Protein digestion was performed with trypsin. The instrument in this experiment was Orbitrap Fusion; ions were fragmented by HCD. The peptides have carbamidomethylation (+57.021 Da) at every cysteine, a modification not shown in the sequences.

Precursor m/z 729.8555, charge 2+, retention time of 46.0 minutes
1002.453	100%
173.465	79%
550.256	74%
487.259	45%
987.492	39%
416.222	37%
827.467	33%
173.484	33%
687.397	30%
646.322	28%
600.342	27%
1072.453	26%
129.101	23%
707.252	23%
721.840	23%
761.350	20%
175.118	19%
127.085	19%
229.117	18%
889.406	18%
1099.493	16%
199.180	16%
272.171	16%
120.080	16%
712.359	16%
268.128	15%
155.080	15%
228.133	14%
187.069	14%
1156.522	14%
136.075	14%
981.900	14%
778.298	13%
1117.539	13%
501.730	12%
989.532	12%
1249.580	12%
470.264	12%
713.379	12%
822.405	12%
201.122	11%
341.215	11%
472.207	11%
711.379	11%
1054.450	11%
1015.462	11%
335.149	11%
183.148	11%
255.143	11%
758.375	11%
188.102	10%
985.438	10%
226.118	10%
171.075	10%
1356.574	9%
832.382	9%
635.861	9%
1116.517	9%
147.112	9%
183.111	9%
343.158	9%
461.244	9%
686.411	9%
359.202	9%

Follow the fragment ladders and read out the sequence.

The precursor m/z of 729.8555 at charge 2+ translates to a neutral mass of 1457.696 Da.

Beginning at water plus a proton (19.018), read the y ions from the C-terminus:
y1 175.118: +156.100 = R
y2 272.171: +97.053 = P
y3 359.202: +87.031 = S
y4 416.222: +57.020 = G
y5 487.259: +71.037 = A
y6 600.342: +113.083 = L/I
y8 827.467: +227.125 = a gap that may be A + R, or L/I + N, or Q + V (this step gives no order)
y9 987.492: +160.025 = C(+57.02)
Spacing between the final y ion and MH+: 471.21 = residues left unassigned

b ladder from the N-terminus, baseline proton = 1.007:
b2 229.117: +228.110 = a gap that may be D + L/I, or E + V, or M + P (this step gives no order)
b3 343.158: +114.041 = N

b 343.158 plus y 987.492 differs from the neutral mass plus two protons by 129.06 = E

Combined: [228.110]NEC[227.125]LAGSPR. These steps give only the mass of each gap. I and L are not distinguished.

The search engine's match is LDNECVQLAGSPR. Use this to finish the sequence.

LD accounts for the 228.110 gap (calc. 228.111).
VQ accounts for the 227.125 gap (calc. 227.127).
The peptide's calculated mass is 1457.693 Da.

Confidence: 99%
Peaks accounted for:
y1+	175.12
a2+	201.12
b2+	229.12
y2-NH3+	255.14
y2+	272.17
int. VQL	341.22
b3+	343.16
y3+	359.20
y4+	416.22
y5+	487.26
y10-NH3++	550.26
y6+	600.34
y7-NH3+	711.38
y8+	827.47
y9+	987.49